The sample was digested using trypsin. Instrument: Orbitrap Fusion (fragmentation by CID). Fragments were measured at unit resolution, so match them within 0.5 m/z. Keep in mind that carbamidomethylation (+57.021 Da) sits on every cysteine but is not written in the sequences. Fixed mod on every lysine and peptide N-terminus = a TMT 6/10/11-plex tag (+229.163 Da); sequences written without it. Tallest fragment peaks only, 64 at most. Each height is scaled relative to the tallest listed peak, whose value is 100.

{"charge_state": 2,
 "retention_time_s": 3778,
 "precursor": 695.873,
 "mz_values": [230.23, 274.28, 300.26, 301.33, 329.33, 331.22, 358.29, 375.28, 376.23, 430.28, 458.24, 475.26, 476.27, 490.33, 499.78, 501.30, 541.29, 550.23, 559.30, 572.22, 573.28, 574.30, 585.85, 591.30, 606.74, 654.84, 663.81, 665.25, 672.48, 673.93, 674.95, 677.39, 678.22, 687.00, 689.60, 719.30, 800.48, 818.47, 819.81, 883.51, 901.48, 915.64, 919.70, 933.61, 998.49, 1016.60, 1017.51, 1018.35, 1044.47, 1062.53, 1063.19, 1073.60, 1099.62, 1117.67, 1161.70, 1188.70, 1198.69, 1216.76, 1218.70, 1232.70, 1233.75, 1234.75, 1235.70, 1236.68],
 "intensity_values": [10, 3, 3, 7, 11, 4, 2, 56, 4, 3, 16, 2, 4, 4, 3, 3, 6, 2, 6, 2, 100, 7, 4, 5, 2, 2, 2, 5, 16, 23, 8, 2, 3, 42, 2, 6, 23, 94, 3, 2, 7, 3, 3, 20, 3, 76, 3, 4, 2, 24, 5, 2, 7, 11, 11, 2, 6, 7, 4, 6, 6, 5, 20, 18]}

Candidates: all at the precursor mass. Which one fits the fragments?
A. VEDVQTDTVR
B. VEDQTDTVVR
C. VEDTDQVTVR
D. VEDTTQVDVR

Chosen: A (VEDVQTDTVR). Ion matches (b and y): 17 for A, 10 for B, 13 for C and 10 for D.

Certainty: 0.99
Assignments: 573.28 (b3), 818.47 (y7), 1016.60 (b7), 375.28 (y3), 687.00 (precursor-H2O^2+), 1062.53 (y9), 800.48 (b5), 933.61 (y8), 672.48 (b4), 458.24 (b2), 329.33 (b1), 1117.67 (b8), 1216.76 (b9), 901.48 (b6), 1099.62 (b8-H2O), 301.33 (a1), 1198.69 (b9-H2O), 719.30 (y6), 591.30 (y5), 376.23 (y3 iso1), 490.33 (y4), 998.49 (b7-H2O), 1017.51 (b7 iso1), 915.64 (y8-H2O), 274.28 (y2), 430.28 (a2), 358.29 (y3-NH3), 1044.47 (y9-H2O), 1188.70 (a9), 883.51 (b6-H2O)